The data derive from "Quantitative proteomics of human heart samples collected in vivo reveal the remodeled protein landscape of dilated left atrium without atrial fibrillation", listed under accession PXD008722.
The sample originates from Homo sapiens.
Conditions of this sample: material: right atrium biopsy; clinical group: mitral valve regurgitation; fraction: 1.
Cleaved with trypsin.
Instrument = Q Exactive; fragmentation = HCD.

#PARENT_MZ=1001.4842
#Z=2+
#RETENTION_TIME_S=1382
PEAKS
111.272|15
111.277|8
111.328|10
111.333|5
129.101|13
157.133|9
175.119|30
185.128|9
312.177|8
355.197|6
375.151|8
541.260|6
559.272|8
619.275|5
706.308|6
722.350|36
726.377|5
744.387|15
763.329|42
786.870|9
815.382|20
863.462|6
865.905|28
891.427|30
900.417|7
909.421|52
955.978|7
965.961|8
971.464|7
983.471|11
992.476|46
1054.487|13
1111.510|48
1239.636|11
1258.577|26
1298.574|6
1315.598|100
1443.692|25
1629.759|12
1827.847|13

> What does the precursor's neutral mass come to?
Result 2000.954 Da; calc: (m/z − 1.00728) × 2.

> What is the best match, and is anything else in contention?
ALSTGEKGFGYKGSC[+57.0215]FHR
Certainty: high

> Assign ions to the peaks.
[(157.13, "a_2+"), (175.12, "y_1+"), (185.13, "b_2+"), (312.18, "y_2+"), (355.20, "b_4-H2O+"), (375.15, "STGE internal"), (541.26, "b_6-H2O+"), (559.27, "b_6+"), (619.28, "y_4+"), (706.31, "y_5+"), (722.35, "y_12++"), (726.38, "b_8-H2O+"), (744.39, "b_8+"), (763.33, "y_6+"), (786.87, "y_13++"), (815.38, "y_14++"), (865.91, "y_15++"), (891.43, "y_7+"), (900.42, "y_16-H2O++"), (909.42, "y_16++"), (965.96, "y_17++"), (992.48, "p-H2O++"), (1054.49, "y_8+"), (1111.51, "y_9+"), (1239.64, "b_12+"), (1258.58, "y_10+"), (1298.57, "y_11-NH3+"), (1315.60, "y_11+"), (1443.69, "y_12+"), (1629.76, "y_14+"), (1827.85, "b_17+")]

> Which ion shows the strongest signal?
The annotation at m/z 1315.598 is y_11+, which stands for the last 11 residues (GFGYKGSCFHR), charge 1+.